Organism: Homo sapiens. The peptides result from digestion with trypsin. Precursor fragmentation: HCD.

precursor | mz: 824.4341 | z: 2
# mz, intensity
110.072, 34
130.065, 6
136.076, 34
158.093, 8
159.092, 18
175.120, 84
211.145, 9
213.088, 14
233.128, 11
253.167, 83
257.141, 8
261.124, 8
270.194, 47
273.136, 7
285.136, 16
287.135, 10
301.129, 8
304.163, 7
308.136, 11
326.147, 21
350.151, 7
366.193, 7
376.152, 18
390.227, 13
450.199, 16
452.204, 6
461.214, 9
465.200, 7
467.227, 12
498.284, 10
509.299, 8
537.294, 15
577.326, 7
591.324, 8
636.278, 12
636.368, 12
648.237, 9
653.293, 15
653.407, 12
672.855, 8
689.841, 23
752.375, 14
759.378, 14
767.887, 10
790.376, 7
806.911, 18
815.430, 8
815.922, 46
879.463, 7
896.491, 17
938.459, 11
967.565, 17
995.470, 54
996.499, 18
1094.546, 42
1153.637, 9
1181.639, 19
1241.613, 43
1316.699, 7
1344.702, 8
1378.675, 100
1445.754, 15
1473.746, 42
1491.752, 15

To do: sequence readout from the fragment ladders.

Taking the precursor at m/z 824.4341 with its charge of 2+, we get a neutral mass of 1646.854 Da.

y fragments, read from the C-terminus, starting with one water and one proton (19.018):
y1 175.120: +156.102 = R
y2 304.163: +129.043 = E
y3 467.227: +163.064 = Y
y5 752.375: +285.148 = a gap consistent with E + R, or V + W
y6 938.459: +186.084 = W
y7 995.470: +57.011 = G
y8 1094.546: +99.076 = V
y9 1241.613: +147.067 = F
y10 1378.675: +137.062 = H
From the final y ion to the full peptide (MH+): 269.19 = a gap consistent with L/I + R

Reading from the N-terminal end, the b series starts at a proton (1.007):
b2 270.194: +269.187 = a gap consistent with L/I + R
b? 896.491: +626.297 = unidentified residues
b? 1181.639: +285.148 = a gap consistent with E + R, or V + W
b? 1344.702: +163.063 = Y
b? 1473.746: +129.044 = E
MH+ - H2O - last b ion: 156.10 = R

What the steps support is (269.187 Da)HFVGW(285.148 Da)YER; they leave the rest open.

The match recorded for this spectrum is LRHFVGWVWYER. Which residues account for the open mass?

LR weighs 269.185, for the gap of 269.187.
VW weighs 285.148, for the gap of 285.148.
Total: 1646.847 Da calculated, 1646.854 Da from the precursor.

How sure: almost certain, 99%
Fragment assignments: {"imm. H": 110.072, "imm. Y": 136.076, "y1-17": 158.093, "imm. W": 159.092, "y1": 175.120, "b2-17": 253.167, "int. HF-28": 257.141, "b2": 270.194, "int. HF": 285.136, "y2-17": 287.135, "y2": 304.163, "int. WY": 350.151, "b3-17": 390.227, "y3-17": 450.199, "y6-17^2+": 461.214, "y3": 467.227, "b8^2+": 498.284, "b4-17": 537.294, "b9^2+": 591.324, "y4-17": 636.278, "b5-17": 636.368, "b10^2+": 672.855, "y10^2+": 689.841, "y5": 752.375, "y11-17^2+": 759.378, "y11^2+": 767.887, "prec-18^2+": 815.430, "prec-17^2+": 815.922, "b7-17": 879.463, "b7": 896.491, "y6": 938.459, "y7": 995.470, "y8": 1094.546, "b9": 1181.639, "y9": 1241.613, "b10": 1344.702, "y10": 1378.675, "a11": 1445.754, "b11": 1473.746}